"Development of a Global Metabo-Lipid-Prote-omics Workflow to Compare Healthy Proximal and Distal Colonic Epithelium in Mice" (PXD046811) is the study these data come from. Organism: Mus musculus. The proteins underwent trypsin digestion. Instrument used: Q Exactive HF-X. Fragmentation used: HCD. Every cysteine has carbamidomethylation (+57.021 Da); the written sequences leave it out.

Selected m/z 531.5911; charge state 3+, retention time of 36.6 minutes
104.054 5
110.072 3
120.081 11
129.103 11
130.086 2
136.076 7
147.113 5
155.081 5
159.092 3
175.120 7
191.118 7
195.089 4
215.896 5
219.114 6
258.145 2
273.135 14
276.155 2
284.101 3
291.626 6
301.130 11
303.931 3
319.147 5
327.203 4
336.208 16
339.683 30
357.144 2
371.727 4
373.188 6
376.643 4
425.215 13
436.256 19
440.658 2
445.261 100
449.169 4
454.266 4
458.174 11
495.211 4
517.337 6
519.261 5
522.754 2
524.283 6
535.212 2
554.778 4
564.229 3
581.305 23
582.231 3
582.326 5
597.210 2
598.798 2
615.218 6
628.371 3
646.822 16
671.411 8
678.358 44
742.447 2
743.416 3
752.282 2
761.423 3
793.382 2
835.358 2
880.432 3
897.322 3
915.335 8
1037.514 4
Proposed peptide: NWPSAPDDKAQAHR, probability 0.90
Chemical formula: C68H101N23O22 | Calculated monoisotopic mass: 1591.7492 Da | Precursor mass error: +1.5 ppm | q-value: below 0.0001 | Protein's organism: Mus musculus | Observed mass: 1591.751 Da
Peaks accounted for: 110.072 = Imm-H, 159.092 = Imm-W, 175.120 = y1, 273.135 = a2, 284.101 = b2-NH3, 301.130 = b2, 519.261 = y9++, 554.778 = y10++, 646.822 = y12++, 1037.514 = y9
Further peaks fit a co-eluting peptide: YHGHSMSDPGVSYR, charge 3, m/z 531.57; its peaks: 425.215 = y3, 495.211 = b4, 524.283 = y4, 581.305 = y5, 678.358 = y6, 793.382 = y7